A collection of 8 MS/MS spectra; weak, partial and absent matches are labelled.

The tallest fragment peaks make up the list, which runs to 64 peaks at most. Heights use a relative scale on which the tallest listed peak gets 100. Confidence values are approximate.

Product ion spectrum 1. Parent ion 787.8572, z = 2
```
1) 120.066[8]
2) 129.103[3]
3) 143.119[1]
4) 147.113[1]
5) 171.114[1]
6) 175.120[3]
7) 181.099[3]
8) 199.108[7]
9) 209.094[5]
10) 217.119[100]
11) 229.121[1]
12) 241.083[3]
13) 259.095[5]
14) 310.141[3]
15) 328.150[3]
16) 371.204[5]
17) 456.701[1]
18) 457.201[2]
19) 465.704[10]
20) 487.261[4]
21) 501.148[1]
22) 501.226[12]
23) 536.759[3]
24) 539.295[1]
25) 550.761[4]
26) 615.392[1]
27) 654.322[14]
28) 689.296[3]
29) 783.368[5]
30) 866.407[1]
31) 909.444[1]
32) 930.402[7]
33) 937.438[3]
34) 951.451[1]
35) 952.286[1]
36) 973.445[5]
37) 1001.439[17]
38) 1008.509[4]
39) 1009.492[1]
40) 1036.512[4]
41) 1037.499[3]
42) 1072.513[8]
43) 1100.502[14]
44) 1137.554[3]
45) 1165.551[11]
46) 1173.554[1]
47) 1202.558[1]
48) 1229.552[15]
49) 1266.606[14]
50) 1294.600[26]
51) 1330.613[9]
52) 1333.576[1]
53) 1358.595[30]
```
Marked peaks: {"y2": 217.119, "b12": 1358.595, "b12-CH4SO": 1294.600, "b9": 1001.439, "b11": 1229.552, "b6": 654.322, "b10": 1100.502, "b9²⁺": 501.226, "b11-CH4SO": 1165.551, "b8²⁺": 465.704, "y1": 120.066, "a10": 1072.513, "b8": 930.402, "y2-H2O": 199.108, "int. EE": 259.095, "a9": 973.445, "b3": 371.204, "b7": 783.368, "b10²⁺": 550.761, "b10-CH4SO": 1036.512, "int. EE-H2O": 241.083, "b9-CH4SO": 937.438, "y3-H2O": 328.150, "int. AV-CO": 143.119, "int. AV": 171.114, "int. VE": 229.121, "b8-H2O²⁺": 456.701, "b5": 539.295, "b8-CH4SO": 866.407}
Peptide: VDRPADEM(+15.99)AVEEPT
Probability: 99%
PTMs: oxidation on M8; Monoisotopic mass: 1573.6930 Da; Intensity explained: 81%; Cleavages seen: 10 of 13; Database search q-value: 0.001; Specificity: one end was not made by the enzyme; Stretches of unproven order: V1-R3, P4-A5

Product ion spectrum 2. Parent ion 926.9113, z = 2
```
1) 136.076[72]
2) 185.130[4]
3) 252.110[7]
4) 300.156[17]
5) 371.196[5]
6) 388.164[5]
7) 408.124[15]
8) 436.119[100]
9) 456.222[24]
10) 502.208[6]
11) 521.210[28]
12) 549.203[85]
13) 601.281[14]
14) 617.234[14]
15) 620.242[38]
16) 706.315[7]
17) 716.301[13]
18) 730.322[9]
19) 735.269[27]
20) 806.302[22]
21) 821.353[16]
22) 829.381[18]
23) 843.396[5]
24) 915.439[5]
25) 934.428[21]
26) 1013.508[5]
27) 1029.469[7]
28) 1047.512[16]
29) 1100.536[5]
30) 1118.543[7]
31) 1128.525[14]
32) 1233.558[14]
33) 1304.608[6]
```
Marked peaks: {"b3": 436.119, "b4": 549.203, "immonium Y": 136.076, "b5": 620.242, "a4": 521.210, "b6": 735.269, "y4": 456.222, "b7": 806.302, "y8": 934.428, "int. LAD": 300.156, "y9": 1047.512, "y7": 821.353, "a3": 408.124, "y5-H2O": 601.281, "y11": 1233.558, "y6": 706.315, "int. HN": 252.110, "y10": 1118.543, "y12": 1304.608, "int. SYHN": 502.208, "int. LADA": 371.196, "y10-H2O": 1100.536, "int. SYH": 388.164, "int. LA": 185.130}
Peptide: C(+39.99)EYLADAIIDSYHNVS
Probability: 70%
Other possibilities: other (30%)

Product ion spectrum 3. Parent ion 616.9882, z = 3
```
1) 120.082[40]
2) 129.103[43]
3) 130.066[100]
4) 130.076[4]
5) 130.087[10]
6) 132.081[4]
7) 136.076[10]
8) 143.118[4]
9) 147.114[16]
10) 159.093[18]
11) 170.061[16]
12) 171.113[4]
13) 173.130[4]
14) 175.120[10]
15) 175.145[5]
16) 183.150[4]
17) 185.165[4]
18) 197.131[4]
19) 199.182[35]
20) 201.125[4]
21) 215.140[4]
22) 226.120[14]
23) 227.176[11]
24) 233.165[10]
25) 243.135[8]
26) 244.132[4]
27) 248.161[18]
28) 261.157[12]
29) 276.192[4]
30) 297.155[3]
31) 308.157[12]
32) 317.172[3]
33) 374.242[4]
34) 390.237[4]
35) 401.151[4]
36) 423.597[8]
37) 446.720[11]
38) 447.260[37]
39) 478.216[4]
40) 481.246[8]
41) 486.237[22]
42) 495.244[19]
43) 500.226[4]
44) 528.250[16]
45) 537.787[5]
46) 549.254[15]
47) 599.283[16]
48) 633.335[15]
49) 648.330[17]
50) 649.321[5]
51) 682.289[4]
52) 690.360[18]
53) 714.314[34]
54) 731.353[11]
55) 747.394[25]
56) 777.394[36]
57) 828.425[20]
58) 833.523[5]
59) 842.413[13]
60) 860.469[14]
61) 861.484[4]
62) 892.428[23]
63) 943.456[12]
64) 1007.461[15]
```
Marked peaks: {"y1-H2O": 129.103, "immonium F": 120.082, "b7": 714.314, "y7": 747.394, "b9-H2O²⁺": 486.237, "b9²⁺": 495.244, "y2": 248.161, "y6": 648.330, "y1": 147.114, "b5": 528.250, "b6": 599.283, "y5": 549.254, "y8": 860.469, "b8": 842.413, "y1-NH3": 130.087, "y4": 478.216}
Peptide: M(+15.99)VE(-18.01)AVADKFIVVADDTK
Probability: 70%
Other possibilities: M(+15.99)VEAVAD(-18.01)KFIVVADDTK (15%); other (15%)
The peaks do not settle the modification site.

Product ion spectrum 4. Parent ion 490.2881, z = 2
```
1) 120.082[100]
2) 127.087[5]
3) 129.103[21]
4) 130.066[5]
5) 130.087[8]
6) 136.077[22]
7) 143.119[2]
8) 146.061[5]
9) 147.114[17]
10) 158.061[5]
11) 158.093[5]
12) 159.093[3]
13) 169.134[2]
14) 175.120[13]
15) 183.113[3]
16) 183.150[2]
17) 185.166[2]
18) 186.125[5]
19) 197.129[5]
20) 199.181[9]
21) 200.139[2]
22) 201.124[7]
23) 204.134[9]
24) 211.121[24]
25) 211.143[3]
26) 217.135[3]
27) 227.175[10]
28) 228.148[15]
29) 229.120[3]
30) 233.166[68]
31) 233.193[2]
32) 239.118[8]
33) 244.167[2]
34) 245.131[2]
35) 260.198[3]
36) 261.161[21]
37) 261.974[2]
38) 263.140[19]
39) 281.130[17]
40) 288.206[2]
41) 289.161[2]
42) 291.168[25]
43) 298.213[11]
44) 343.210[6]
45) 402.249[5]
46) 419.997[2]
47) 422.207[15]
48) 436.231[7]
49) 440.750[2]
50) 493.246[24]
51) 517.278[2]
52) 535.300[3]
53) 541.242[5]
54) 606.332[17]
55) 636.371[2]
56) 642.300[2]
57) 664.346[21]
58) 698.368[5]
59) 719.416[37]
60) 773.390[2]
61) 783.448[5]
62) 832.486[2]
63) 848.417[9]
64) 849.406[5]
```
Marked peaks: {"immonium F": 120.082, "a2": 233.166, "y7": 719.416, "y3": 291.168, "y5": 493.246, "b2": 261.161, "y1-H2O": 129.103, "y6": 606.332, "y1": 147.114, "y4": 422.207, "int. LLA": 298.213, "int. IL": 227.175, "int. IL-CO": 199.181, "y2": 204.134, "y1-NH3": 130.087, "y2-H2O": 186.125}
Peptide: FILLAMSGK
Probability: 99%
PTMs: none; Monoisotopic mass: 978.5572 Da; Intensity explained: 59%; Cleavages seen: 7 of 8; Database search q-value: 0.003; Stretches of unproven order: F1-I2

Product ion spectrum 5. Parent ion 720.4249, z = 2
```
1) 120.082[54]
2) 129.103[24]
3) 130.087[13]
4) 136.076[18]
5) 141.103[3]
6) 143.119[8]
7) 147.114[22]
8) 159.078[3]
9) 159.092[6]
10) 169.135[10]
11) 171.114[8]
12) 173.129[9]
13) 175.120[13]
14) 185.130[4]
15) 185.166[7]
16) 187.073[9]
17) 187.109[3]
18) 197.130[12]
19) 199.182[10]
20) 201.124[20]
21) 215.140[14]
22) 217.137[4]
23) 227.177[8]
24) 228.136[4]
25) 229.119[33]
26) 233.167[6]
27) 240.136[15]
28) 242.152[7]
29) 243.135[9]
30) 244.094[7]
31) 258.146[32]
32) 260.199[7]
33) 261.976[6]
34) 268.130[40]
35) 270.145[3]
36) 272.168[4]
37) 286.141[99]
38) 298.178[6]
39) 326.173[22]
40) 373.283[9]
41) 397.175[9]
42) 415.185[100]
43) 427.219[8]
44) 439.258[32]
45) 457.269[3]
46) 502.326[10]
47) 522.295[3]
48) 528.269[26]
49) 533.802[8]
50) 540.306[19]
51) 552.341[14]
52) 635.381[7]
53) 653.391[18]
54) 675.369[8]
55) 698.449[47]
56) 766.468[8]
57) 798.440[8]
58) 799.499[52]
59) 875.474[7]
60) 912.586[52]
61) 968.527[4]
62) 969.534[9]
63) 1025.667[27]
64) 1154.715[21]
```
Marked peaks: {"b4": 415.185, "b3": 286.141, "y8": 912.586, "y7": 799.499, "y6": 698.449, "b3-H2O": 268.130, "int. VE": 229.119, "a3": 258.146, "int. PVEL": 439.258, "y9": 1025.667, "b5": 528.269, "y1-H2O": 129.103, "y1": 147.114, "int. PVE": 326.173, "y10": 1154.715, "int. TV": 201.124, "int. PVELI": 552.341, "int. IT": 215.140, "y1-NH3": 130.087, "int. PV": 197.130, "int. PV-CO": 169.135, "y4": 502.326, "int. II-CO": 199.182, "int. EI": 243.135, "y3": 373.283, "int. TV-CO": 173.129, "b4-H2O": 397.175, "b2": 187.073, "int. II": 227.177, "int. TPVE": 427.219, "y2": 260.199, "int. TPV": 298.178, "a2": 159.078, "int. EIIT": 457.269}
Peptide: (+27.99)-GTVEIITPVELIK
Probability: 70%
Other possibilities: GT(+27.99)VEIITPVELIK (20%); other (10%)
The peaks do not settle the modification site.

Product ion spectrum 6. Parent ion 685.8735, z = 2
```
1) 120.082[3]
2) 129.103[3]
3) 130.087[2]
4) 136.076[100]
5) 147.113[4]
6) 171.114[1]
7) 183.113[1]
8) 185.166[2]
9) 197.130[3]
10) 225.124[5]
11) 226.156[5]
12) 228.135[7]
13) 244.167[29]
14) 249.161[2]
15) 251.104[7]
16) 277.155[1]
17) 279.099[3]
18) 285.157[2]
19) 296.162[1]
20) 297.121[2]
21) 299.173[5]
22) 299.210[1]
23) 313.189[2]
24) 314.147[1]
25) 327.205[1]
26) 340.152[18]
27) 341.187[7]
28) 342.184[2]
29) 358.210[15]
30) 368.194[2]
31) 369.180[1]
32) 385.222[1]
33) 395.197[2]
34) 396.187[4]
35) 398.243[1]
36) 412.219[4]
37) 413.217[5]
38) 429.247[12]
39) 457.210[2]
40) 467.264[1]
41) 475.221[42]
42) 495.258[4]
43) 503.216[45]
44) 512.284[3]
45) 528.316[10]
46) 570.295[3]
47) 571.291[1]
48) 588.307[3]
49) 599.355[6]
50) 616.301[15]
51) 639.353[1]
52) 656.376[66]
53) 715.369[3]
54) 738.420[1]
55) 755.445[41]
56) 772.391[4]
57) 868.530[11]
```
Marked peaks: {"immonium Y": 136.076, "y7": 656.376, "b4": 503.216, "a4": 475.221, "y8": 755.445, "y2": 244.167, "b3": 340.152, "b5": 616.301, "y3": 358.210, "y4": 429.247, "y9": 868.530, "y5": 528.316, "int. VGA": 228.135, "y3-NH3": 341.187, "int. DY-CO": 251.104, "y6": 599.355, "y2-H2O": 226.156, "b2": 225.124, "int. GAVA": 299.173, "y1": 147.113, "y4-NH3": 412.219, "b7": 772.391, "y1-H2O": 129.103, "a5": 588.307, "b6": 715.369, "a2": 197.130, "int. DY": 279.099, "int. YL-CO": 249.161, "int. VAN": 285.157, "y1-NH3": 130.087, "int. YL": 277.155, "y8-NH3": 738.420, "int. AV": 171.114, "int. VGAV": 327.205, "y7-NH3": 639.353}
Peptide: (-18.01)-ELDYLVGAVANPK
Probability: 75%
Other possibilities: other (25%)

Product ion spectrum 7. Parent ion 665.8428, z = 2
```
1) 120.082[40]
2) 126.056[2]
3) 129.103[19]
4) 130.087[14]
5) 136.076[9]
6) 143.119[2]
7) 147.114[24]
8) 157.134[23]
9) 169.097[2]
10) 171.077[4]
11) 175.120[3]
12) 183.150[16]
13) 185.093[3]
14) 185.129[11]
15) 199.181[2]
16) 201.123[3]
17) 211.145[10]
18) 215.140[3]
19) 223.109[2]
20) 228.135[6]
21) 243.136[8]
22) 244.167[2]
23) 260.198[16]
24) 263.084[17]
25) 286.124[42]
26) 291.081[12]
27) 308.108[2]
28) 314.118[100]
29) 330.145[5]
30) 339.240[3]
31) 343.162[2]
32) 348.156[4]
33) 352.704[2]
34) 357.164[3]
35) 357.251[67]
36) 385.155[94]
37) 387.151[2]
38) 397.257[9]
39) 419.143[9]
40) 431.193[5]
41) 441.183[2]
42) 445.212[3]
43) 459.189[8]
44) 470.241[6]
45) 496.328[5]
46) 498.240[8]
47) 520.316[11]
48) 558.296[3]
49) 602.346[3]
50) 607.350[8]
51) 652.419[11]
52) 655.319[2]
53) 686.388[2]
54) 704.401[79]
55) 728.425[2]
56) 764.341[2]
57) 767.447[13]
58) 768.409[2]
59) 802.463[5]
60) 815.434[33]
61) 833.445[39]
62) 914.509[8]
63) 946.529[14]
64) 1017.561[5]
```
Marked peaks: {"b3": 314.118, "b4": 385.155, "y6": 704.401, "y3": 357.251, "a3": 286.124, "y7": 833.445, "y7-H2O": 815.434, "y1": 147.114, "int. IA-CO": 157.134, "y1-H2O": 129.103, "y2": 260.198, "int. PI-CO": 183.150, "y8": 946.529, "y1-NH3": 130.087, "y4": 520.316, "int. IA": 185.129, "int. PI": 211.145, "immonium Y": 136.076, "int. IE": 243.136, "y5": 607.350, "b5": 498.240, "y9": 1017.561, "int. PSY-H2O": 330.145, "int. PSY": 348.156, "int. IE-CO": 215.140, "int. PS": 185.093, "int. PSYPI": 558.296, "int. PSYP": 445.212, "y3-H2O": 339.240, "y6²⁺": 352.704, "y6-H2O": 686.388}
Peptide: C(+39.99)GIAIEPSYPIK
Probability: 70%
Other possibilities: other (30%)

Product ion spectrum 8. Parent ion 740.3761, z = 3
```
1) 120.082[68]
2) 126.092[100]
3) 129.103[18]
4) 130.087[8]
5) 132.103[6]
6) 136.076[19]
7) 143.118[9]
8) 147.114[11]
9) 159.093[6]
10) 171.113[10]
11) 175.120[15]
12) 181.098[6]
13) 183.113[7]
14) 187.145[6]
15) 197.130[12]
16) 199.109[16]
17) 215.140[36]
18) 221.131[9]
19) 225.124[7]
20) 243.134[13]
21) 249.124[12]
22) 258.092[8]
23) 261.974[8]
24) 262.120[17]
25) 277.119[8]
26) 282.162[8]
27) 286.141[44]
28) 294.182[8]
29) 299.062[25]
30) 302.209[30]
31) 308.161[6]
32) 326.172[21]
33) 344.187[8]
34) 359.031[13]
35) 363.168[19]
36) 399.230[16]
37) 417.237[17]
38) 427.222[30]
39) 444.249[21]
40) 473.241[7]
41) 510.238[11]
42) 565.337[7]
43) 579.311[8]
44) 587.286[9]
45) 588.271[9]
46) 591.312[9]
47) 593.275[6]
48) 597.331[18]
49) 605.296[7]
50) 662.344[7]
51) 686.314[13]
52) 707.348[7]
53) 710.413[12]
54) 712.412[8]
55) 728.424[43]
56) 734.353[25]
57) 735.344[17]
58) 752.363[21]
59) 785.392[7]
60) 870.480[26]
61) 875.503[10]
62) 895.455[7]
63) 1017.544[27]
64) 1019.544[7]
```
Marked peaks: {"immonium F": 120.082, "y8-NH3²⁺": 427.222, "y9": 1017.544, "y8": 870.480, "int. GTFG": 363.168, "y1-H2O": 129.103, "b2": 199.109, "b7-H2O": 686.314, "y1": 147.114, "a2": 171.113, "y6": 712.412, "y1-NH3": 130.087, "b8-H2O": 785.392, "y5": 565.337, "b2-H2O": 181.098}
Peptide: TPAEFASVGS(+27.99)NIFGTFGTFLK
Probability: 35%
Other possibilities: other (65%)

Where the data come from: The sample originates from Arabidopsis thaliana. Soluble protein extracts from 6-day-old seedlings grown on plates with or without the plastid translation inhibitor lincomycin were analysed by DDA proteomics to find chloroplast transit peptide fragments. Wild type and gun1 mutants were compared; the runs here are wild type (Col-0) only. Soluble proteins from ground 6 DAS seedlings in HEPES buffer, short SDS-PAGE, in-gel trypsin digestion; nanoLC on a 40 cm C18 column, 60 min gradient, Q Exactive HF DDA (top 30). Peptides were generated by digestion with trypsin.